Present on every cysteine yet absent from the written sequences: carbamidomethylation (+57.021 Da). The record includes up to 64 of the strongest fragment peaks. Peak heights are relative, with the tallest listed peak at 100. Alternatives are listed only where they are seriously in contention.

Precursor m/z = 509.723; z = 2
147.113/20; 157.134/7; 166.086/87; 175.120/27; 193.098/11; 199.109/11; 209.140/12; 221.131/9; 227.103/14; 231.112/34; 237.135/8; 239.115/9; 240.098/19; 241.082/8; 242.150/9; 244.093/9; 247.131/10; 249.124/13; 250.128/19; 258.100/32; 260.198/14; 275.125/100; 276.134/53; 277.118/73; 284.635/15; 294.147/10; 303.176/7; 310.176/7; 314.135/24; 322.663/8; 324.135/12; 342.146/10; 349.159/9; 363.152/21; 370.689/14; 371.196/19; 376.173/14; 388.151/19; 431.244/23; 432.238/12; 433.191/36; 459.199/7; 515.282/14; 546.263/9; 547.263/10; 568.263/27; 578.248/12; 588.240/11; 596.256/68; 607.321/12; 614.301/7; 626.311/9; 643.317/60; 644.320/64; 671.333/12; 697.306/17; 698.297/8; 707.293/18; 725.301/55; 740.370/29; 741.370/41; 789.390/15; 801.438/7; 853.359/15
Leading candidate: HHTGYEQF
Confidence: near certain
Calculated monoisotopic mass: 1017.4304 Da
Matched intensity: 45%
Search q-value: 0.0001
Species: Rattus norvegicus
Residues the ladder does not order: none
Peak labels:
y1	166.086
a2	247.131
b2	275.125
y2-18	276.134
y2-17	277.118
y2	294.147
b6^2	363.152
b3	376.173
b4	433.191
internal-HTGY	459.199
a5	568.263
b5-18	578.248
b5	596.256
a6	697.306
b6-18	707.293
b6	725.301
b7	853.359

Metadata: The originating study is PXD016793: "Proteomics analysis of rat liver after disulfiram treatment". Derived from Rattus norvegicus. Protease: trypsin. Fragmentation: HCD; instrument: Q Exactive.